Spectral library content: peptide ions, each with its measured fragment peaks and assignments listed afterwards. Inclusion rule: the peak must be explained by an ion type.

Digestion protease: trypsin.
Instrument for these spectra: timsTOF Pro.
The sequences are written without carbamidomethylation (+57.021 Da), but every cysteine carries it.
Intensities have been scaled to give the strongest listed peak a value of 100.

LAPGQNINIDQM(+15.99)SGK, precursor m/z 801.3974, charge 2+
397.182 12 internal-PGQN
438.204 4 y4
502.260 2 y5-CH4SO
510.267 9 internal-PGQNI
548.243 2 y5-H2O
566.257 5 y5
681.284 6 y6
694.389 3 b7
700.827 8 y13-NH3 2+
730.374 2 y7-CH4SO
744.866 5 y14 2+
769.396 5 p-CH4SO 2+
792.887 7 p-NH3 2+
908.416 18 y8
957.497 3 y9-CH4SO
1021.495 3 y9
1417.668 100 y13
1601.789 24 p
Match probability: 0.99